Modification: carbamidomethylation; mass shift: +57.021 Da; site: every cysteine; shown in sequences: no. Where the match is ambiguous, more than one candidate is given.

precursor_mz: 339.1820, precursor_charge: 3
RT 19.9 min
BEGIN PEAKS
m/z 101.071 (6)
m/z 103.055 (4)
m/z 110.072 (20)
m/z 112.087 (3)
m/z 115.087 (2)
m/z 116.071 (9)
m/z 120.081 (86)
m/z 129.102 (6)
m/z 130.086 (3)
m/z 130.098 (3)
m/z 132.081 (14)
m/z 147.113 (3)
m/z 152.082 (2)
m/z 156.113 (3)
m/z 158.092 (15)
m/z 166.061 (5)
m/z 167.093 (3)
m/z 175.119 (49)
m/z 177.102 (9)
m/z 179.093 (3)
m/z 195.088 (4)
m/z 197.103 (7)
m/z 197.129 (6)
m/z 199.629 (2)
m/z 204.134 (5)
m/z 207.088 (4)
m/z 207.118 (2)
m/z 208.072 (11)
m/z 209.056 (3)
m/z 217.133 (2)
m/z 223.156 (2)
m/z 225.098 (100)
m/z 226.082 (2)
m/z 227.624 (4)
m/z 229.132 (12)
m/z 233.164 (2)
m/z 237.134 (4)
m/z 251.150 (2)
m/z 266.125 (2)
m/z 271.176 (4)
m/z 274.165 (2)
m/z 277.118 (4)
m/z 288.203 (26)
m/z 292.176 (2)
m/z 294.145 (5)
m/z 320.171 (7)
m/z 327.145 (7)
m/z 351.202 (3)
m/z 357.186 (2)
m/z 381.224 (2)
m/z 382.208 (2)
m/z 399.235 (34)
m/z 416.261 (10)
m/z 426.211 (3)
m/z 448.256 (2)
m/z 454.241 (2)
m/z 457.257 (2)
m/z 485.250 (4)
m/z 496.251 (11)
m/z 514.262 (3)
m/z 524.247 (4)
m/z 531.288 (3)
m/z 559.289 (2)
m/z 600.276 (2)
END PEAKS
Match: SHIFDQLR, 0.98
Modified residues: none
Precursor mass error: -0.5 ppm
Explained intensity: 68%
Neutral mass: 1014.524 Da
Residues whose order the peaks leave open: S1-H2, I3-F4
Interpreted peaks:
BEGIN PEAKS
m/z 101.071 (6) <imm Q>
m/z 103.055 (4) <?>
m/z 110.072 (20) <imm H>
m/z 112.087 (3) <imm R-17>
m/z 115.087 (2) <?>
m/z 116.071 (9) <?>
m/z 120.081 (86) <imm F>
m/z 129.102 (6) <?>
m/z 130.086 (3) <?>
m/z 130.098 (3) <?>
m/z 132.081 (14) <?>
m/z 147.113 (3) <?>
m/z 152.082 (2) <?>
m/z 156.113 (3) <?>
m/z 158.092 (15) <y1-17>
m/z 166.061 (5) <?>
m/z 167.093 (3) <?>
m/z 175.119 (49) <y1>
m/z 177.102 (9) <?>
m/z 179.093 (3) <?>
m/z 195.088 (4) <?>
m/z 197.103 (7) <a2>
m/z 197.129 (6) <?>
m/z 199.629 (2) <?>
m/z 204.134 (5) <?>
m/z 207.088 (4) <b2-18>
m/z 207.118 (2) <?>
m/z 208.072 (11) <?>
m/z 209.056 (3) <?>
m/z 217.133 (2) <?>
m/z 223.156 (2) <int HI-28>
m/z 225.098 (100) <b2>
m/z 226.082 (2) <?>
m/z 227.624 (4) <?>
m/z 229.132 (12) <?>
m/z 233.164 (2) <?>
m/z 237.134 (4) <?>
m/z 251.150 (2) <int HI>
m/z 266.125 (2) <?>
m/z 271.176 (4) <y2-17>
m/z 274.165 (2) <?>
m/z 277.118 (4) <?>
m/z 288.203 (26) <y2>
m/z 292.176 (2) <?>
m/z 294.145 (5) <?>
m/z 320.171 (7) <b3-18>
m/z 327.145 (7) <?>
m/z 351.202 (3) <?>
m/z 357.186 (2) <?>
m/z 381.224 (2) <?>
m/z 382.208 (2) <?>
m/z 399.235 (34) <y3-17>
m/z 416.261 (10) <y3>
m/z 426.211 (3) <?>
m/z 448.256 (2) <?>
m/z 454.241 (2) <?>
m/z 457.257 (2) <a4>
m/z 485.250 (4) <b4>
m/z 496.251 (11) <?>
m/z 514.262 (3) <y4-17>
m/z 524.247 (4) <?>
m/z 531.288 (3) <y4>
m/z 559.289 (2) <?>
m/z 600.276 (2) <b5>
END PEAKS

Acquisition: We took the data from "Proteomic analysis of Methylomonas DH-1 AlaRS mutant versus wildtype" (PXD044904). The origin of the sample is Methylomonas sp. Recorded for this sample: strain: DH-1; material: cells; medium: nitrate mineral salts medium with 20% methane. Peptides were generated by digestion with trypsin. The measurements used Q Exactive Plus as the mass spectrometer and HCD for fragmentation.